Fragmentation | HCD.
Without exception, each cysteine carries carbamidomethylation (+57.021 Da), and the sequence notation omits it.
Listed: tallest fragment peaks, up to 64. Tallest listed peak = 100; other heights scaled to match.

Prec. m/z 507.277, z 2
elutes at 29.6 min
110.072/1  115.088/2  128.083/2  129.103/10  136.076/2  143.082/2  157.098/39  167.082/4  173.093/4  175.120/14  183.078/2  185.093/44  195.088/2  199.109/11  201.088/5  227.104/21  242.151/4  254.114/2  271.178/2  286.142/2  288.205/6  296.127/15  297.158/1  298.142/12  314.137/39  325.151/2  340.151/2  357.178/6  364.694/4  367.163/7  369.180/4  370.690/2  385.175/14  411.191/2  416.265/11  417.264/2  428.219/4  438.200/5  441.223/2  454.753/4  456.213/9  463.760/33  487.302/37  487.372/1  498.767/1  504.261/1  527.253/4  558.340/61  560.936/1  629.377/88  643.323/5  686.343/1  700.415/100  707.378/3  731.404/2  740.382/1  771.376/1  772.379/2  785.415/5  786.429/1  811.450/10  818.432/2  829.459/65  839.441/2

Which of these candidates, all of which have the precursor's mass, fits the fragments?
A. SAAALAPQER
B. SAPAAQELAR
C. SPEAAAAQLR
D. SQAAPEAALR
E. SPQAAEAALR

SPEAAAAQLR (C). b and y ions that find a matching peak: 3 for A, 3 for B, 14 for C, 4 for D and 6 for E.

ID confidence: 99%
Ion assignments: 115.088 [int(AA-CO)], 143.082 [int(AA)], 157.098 [a2], 167.082 [b2-H2O], 173.093 [int(EA-CO)], 175.120 [y1], 183.078 [int(EA-H2O)], 185.093 [b2], 199.109 [int(PE-CO)], 201.088 [int(EA)], 227.104 [int(PE)], 242.151 [int(QL)], 271.178 [y2-NH3], 286.142 [a3], 288.205 [y2], 296.127 [b3-H2O], 298.142 [int(PEA)], 314.137 [b3], 357.178 [a4], 367.163 [b4-H2O], 369.180 [int(PEAA)], 385.175 [b4], 416.265 [y3], 428.219 [a5], 438.200 [b5-H2O], 454.753 [y9-H2O++], 456.213 [b5], 463.760 [y9++], 487.302 [y4], 498.767 [parent-NH3++], 527.253 [b6], 558.340 [y5], 629.377 [y6], 700.415 [y7], 811.450 [y8-H2O], 829.459 [y8]